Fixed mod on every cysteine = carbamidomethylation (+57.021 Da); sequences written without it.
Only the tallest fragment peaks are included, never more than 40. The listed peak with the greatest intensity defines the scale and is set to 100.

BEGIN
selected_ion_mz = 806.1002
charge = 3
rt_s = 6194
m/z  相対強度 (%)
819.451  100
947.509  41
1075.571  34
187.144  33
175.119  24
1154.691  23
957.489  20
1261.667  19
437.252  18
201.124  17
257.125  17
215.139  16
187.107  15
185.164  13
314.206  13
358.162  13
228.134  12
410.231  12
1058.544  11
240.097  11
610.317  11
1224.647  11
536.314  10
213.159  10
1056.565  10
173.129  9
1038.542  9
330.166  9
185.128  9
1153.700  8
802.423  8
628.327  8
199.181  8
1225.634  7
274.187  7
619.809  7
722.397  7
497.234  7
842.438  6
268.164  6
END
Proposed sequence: TLDGQLTLDVVSVQQPWVYVR
Assignment confidence: 99%
Formula: C110H174N28O33 | Precursor mass error: -0.4 ppm | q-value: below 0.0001 | Protein match: Lipoprotein (MXAN_2792, Q1D8L4) | Protein positions: 80-100 | Species: Myxococcus xanthus | Precursor neutral mass: 2415.279 Da | Stretches of unproven order: T1-L2, G4-L6, T7-D9, S12-V13
Peak annotations: 175.119 y_1, 187.107 internal-VS, 187.144 a_2, 215.139 b_2, 228.134 internal-VQ, 257.125 internal-QQ, 274.187 y_2, 330.166 b_3, 410.231 y_6++, 437.252 y_3, 497.234 b_5-H2O, 536.314 y_4, 610.317 b_6-H2O, 628.327 b_6, 722.397 y_5, 802.423 y_6-NH3, 819.451 y_6, 947.509 y_7, 957.489 b_9, 1038.542 b_10-H2O, 1056.565 b_10, 1058.544 y_8-NH3, 1075.571 y_8, 1224.647 b_12-H2O, 1225.634 b_12-NH3, 1261.667 y_10

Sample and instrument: The sample was obtained from Myxococcus xanthus DK 1622. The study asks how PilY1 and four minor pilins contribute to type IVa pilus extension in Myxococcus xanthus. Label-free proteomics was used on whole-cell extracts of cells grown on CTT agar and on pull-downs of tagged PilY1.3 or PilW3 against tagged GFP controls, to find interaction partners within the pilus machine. Conditions of this sample: strain: DK1622 derivative. Cleaved with trypsin. Spectra from Q Exactive.